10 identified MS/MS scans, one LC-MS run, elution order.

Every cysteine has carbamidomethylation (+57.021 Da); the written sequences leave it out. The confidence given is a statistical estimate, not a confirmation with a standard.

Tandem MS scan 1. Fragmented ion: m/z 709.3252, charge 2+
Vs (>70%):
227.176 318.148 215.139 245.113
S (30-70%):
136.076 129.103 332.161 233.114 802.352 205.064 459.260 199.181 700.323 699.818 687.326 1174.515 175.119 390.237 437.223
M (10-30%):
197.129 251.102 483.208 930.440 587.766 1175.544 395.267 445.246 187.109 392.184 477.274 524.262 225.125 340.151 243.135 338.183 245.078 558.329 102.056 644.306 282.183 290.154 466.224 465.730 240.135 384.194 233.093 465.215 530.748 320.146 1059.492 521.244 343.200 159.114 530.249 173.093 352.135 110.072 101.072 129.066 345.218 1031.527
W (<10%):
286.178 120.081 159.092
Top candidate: EIDEKDYWYR with an M+1 precursor - 99%
Bonds covered: 9 of 9
Peak labels: 102.056 a1 | 136.076 Imm-Y | 159.092 Imm-W | 175.119 y1 | 215.139 a2 | 225.125 b2-H2O | 243.135 b2 | 338.183 y2 | 340.151 b3-H2O | 465.730 y6^2 | 521.244 y7-H2O^2 | 524.262 y3 | 530.249 y7^2 | 530.748 y7^2 iso1 | 587.766 y8^2 | 644.306 y9^2 | 687.326 y4 | 699.818 parent-H2O^2 | 700.323 parent-H2O^2 iso1 | 802.352 y5 | 930.440 y6 | 1059.492 y7 | 1174.515 y8

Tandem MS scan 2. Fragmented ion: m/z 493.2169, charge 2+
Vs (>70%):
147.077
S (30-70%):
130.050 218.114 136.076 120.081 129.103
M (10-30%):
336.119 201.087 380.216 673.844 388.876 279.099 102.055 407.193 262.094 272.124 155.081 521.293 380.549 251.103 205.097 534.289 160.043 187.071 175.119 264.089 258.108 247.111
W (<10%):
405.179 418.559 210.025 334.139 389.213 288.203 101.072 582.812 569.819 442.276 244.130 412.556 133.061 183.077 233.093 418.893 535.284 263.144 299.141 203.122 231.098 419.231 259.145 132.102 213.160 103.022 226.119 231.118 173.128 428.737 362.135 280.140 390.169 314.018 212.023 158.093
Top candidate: YDGVFGEAQ - 95%
Precursor mass error: +0.4 ppm; Bonds covered: 4 of 8
Peak labels: 101.072 Imm-Q | 102.055 Imm-E | 120.081 Imm-F | 130.050 y1-NH3 | 136.076 Imm-Y | 147.077 y1 | 187.071 GE internal | 201.087 y2-NH3 | 205.097 FG internal | 218.114 y2 | 251.103 a2 | 258.108 GEA internal | 272.124 DGV internal | 279.099 b2 | 334.139 FGE internal | 336.119 b3 | 405.179 FGEA internal

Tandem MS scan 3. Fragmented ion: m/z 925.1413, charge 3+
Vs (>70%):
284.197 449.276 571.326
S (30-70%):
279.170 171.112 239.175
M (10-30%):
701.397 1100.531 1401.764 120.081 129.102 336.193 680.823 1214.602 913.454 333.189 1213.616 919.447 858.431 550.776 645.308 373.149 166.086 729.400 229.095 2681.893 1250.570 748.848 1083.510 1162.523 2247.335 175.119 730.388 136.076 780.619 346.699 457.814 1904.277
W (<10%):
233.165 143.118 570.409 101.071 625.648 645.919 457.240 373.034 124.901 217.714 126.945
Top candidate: NNGSIIKFDDNAAVVINQEGNPKGTR with an M+2 precursor - 90%
Bonds covered: 10 of 25
Peak labels: 101.071 Imm-Q | 120.081 Imm-F | 175.119 y1 | 229.095 b2 | 333.189 y3 | 373.149 b4 | 550.776 y10^2 | 645.308 b12^2 | 680.823 b13^2 | 729.400 y7 | 858.431 y8 | 1083.510 y10-NH3 | 1100.531 y10 | 1213.616 y11

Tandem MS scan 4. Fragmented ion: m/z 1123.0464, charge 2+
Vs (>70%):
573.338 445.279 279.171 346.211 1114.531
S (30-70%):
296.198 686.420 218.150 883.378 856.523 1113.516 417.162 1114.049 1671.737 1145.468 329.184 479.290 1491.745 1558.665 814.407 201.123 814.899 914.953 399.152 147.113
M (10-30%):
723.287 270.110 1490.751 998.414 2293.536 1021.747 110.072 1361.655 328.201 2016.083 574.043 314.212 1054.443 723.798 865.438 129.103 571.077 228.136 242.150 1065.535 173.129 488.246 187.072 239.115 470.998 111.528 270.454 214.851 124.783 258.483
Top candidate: DATEVTHEDFNEGIIQVQAK with an M+1 precursor - 99%
Bonds covered: 15 of 19
Peak labels: 110.072 Imm-H | 129.103 y1-H2O | 147.113 y1 | 187.072 b2 | 201.123 y2-NH3 | 218.150 y2 | 228.136 QV internal | 239.115 TH internal | 242.150 IQ internal | 270.110 b3-H2O | 329.184 y3-NH3 | 346.211 y3 | 399.152 b4-H2O | 417.162 b4 | 445.279 y4 | 573.338 y5 | 686.420 y6 | 723.287 b13^2 | 814.407 y14^2 | 856.523 y8 | 883.378 b8 | 998.414 b9 | 1113.516 parent-H2O^2 | 1114.049 parent-NH3^2 | 1145.468 b10 | 1490.751 y13 | 1491.745 y13 iso1 | 1558.665 b14 | 1671.737 b15

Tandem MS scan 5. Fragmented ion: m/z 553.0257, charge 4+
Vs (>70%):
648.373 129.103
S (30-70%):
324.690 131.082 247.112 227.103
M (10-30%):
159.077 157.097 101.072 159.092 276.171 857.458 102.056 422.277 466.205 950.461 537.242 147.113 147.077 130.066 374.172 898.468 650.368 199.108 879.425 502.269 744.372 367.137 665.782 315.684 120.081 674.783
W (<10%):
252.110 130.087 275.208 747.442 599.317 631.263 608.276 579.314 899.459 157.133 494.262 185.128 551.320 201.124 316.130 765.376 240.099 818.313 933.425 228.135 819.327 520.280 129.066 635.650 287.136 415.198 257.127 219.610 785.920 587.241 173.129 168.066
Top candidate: SAQQCQDKWESLVPEFKK with an M+1 precursor - 99%
Bonds covered: 12 of 17
Peak labels: 101.072 Imm-Q | 102.056 Imm-E | 120.081 Imm-F | 129.103 y1-H2O | 130.087 y1-NH3 | 131.082 a2 | 147.113 y1 | 159.077 b2 | 159.092 Imm-W | 275.208 y2 | 287.136 b3 | 315.684 y5-H2O^2 | 324.690 y5^2 | 374.172 PEF internal | 415.198 b4 | 422.277 y3 | 502.269 PEFK internal | 551.320 y4 | 631.263 b10^2 | 648.373 y5 | 665.782 b11-H2O^2 | 674.783 b11^2 | 747.442 y6 | 818.313 b7

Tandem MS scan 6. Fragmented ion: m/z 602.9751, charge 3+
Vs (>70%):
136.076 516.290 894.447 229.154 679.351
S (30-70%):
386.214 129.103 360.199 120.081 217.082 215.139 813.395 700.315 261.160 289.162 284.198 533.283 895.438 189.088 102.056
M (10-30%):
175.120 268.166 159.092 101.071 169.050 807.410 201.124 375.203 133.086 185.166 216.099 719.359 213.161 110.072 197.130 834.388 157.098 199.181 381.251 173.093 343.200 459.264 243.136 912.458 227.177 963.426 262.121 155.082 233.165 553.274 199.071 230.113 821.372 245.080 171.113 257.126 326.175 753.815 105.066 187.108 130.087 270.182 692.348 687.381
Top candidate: SETDPGLLVSQYGVAGGR with an M+1 precursor - 99%
Bonds covered: 12 of 17
Peak labels: 101.071 Imm-Q | 102.056 Imm-E | 136.076 Imm-Y | 175.120 y1 | 189.088 a2 | 199.071 b2-H2O | 217.082 b2 | 268.166 PGL internal | 284.198 GLL internal | 289.162 y3 | 360.199 y4 | 381.251 PGLL internal | 459.264 y5 | 516.290 y6 | 679.351 y7 | 687.381 y14^2 | 700.315 b7 | 807.410 y8 | 813.395 b8 | 894.447 y9 | 912.458 b9

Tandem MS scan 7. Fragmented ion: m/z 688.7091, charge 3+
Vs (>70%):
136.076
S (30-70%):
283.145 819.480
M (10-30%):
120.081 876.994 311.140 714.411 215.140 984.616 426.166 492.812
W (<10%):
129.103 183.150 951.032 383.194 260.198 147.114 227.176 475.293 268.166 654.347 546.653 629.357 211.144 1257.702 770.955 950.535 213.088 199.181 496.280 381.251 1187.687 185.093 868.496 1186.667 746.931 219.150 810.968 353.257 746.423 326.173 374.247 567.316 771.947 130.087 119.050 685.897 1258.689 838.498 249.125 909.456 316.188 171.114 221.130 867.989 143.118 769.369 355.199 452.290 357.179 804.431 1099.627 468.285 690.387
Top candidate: YFDPLGLASDPEKKEILK with an M+1 precursor - 99%
Bonds covered: 12 of 17
Peak labels: 120.081 Imm-F | 129.103 y1-H2O | 130.087 y1-NH3 | 136.076 Imm-Y | 143.118 LG-CO internal | 147.114 y1 | 171.114 LG internal | 183.150 PL-CO internal | 185.093 DP-CO internal | 199.181 IL-CO internal | 211.144 PL internal | 213.088 DP internal | 227.176 IL internal | 260.198 y2 | 268.166 PLG internal | 283.145 a2 | 311.140 b2 | 326.173 DPL internal | 355.199 PEK internal | 381.251 PLGL internal | 383.194 DPLG internal | 426.166 b3 | 452.290 PLGLA internal | 492.812 y8^2 | 546.653 y15^3 | 629.357 y11^2 | 685.897 y12^2 | 714.411 y13^2 | 770.955 y14^2 | 810.968 y15-NH3^2 | 819.480 y15^2 | 867.989 y16-H2O^2 | 868.496 y16-H2O^2 iso1 | 876.994 y16^2 | 950.535 y17^2 | 951.032 y17^2 iso1 | 984.616 y8 | 1099.627 y9 | 1186.667 y10 | 1257.702 y11

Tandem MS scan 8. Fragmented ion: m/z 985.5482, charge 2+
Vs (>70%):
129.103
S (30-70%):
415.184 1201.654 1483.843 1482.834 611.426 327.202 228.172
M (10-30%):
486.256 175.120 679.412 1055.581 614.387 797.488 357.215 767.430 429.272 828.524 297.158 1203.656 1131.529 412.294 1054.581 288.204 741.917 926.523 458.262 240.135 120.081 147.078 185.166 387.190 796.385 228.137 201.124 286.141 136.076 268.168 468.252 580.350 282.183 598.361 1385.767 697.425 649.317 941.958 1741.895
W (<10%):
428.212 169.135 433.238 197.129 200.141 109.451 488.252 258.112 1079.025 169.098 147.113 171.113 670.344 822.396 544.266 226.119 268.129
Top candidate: VKEEPAIFQEGEPLILR with an M+2 precursor - 98%
Bonds covered: 11 of 16
Peak labels: 120.081 Imm-F | 175.120 y1 | 228.172 b2 | 282.183 PAI internal | 288.204 y2 | 357.215 b3 | 387.190 KEE internal | 458.262 a4 | 468.252 b4-H2O | 486.256 b4 | 611.426 y5 | 741.917 y13^2 | 767.430 b7 | 797.488 y7 | 926.523 y8 | 1054.581 y9 | 1055.581 y9 iso1 | 1201.654 y10 | 1385.767 y12 | 1482.834 y13 | 1483.843 y13 iso1

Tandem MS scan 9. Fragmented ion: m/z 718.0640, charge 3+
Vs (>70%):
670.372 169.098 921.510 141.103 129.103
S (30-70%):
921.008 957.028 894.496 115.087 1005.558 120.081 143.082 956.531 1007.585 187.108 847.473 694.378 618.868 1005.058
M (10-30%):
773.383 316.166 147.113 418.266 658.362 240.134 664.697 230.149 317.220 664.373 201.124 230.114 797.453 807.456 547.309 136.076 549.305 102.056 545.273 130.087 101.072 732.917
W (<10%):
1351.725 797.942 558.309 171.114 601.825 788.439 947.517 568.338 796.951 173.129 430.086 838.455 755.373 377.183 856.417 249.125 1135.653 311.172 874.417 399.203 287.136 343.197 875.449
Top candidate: AAPAFTQLDTKLSIFETGIK with an M+1 precursor - 99%
Bonds covered: 16 of 19
Peak labels: 101.072 Imm-Q | 102.056 Imm-E | 115.087 a2 | 120.081 Imm-F | 129.103 y1-H2O | 130.087 y1-NH3 | 141.103 AP-CO internal | 143.082 b2 | 147.113 y1 | 169.098 AP internal | 171.114 GI internal | 201.124 y4-NH3^2 | 230.114 TQ internal | 230.149 TK internal | 240.134 b3 | 249.125 FT internal | 311.172 b4 | 316.166 PAF internal | 317.220 y3 | 343.197 TQL internal | 377.183 FTQ internal | 418.266 y4 | 545.273 PAFTQ internal | 547.309 y5 | 568.338 y10^2 | 618.868 y11^2 | 658.362 PAFTQL internal | 670.372 y18^3 | 694.378 y6 | 732.917 y13^2 | 788.439 y14-NH3^2 | 796.951 y14^2 | 797.453 y14^2 iso1 | 807.456 y7 | 847.473 y15^2 | 894.496 y8 | 921.008 y16^2 | 921.510 y16^2 iso1 | 947.517 y17-H2O^2 | 956.531 y17^2 | 957.028 y17^2 iso1 | 1005.058 y18^2 | 1005.558 y18^2 iso1 | 1007.585 y9

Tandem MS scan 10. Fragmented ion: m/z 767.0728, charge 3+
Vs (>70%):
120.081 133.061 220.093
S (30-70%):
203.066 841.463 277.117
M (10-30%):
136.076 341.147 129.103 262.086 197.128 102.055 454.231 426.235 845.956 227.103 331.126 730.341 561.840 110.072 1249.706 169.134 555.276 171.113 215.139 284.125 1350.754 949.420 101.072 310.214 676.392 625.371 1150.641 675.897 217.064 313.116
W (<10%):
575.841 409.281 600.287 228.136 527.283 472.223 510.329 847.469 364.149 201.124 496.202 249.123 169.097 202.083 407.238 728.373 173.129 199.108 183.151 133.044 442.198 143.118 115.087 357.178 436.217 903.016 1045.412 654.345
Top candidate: M[Oxidation]NPIQKIPVLVTPEGGIFESN - 99%
Precursor mass error: +1.6 ppm; Bonds covered: 12 of 20
Peak labels: 101.072 Imm-Q | 102.055 Imm-E | 120.081 Imm-F | 133.061 y1 | 143.118 GI-CO internal | 169.134 PV-CO internal | 171.113 GI internal | 173.129 VT-CO internal | 197.128 PV internal | 199.108 TP internal | 201.124 VT internal | 202.083 y2-H2O | 203.066 y2-NH3 | 220.093 y2 | 227.103 PE internal | 228.136 GGI internal | 249.123 FE-CO internal | 262.086 b2 | 277.117 FE internal | 284.125 PEG internal | 310.214 IPV internal | 331.126 y3-H2O | 341.147 PEGG internal | 357.178 EGGI internal | 364.149 FES internal | 409.281 PVLV internal | 454.231 PEGGI internal | 472.223 b4 | 496.202 y4 | 510.329 PVLVT internal | 575.841 b10^2 | 600.287 b5 | 625.371 b11^2 | 675.897 b12^2 | 676.392 b12^2 iso1 | 728.373 b6 | 841.463 b7 | 845.956 b16^2 | 949.420 y9

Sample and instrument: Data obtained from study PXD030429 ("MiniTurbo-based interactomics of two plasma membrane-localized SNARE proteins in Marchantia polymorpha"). Derived from Marchantia polymorpha. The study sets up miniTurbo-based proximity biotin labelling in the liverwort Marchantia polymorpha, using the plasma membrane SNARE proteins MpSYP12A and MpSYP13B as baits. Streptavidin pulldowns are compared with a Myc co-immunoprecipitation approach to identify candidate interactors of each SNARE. Streptavidin or Myc-Trap pulldown, on-bead trypsin digestion, stage-tip desalting; nanoLC C18 (EASY-nLC) coupled to Q Exactive (Plus), DDA Top10/Top15 HCD. Protein digestion was performed with trypsin. Fragmentation by HCD; spectra measured on Q Exactive.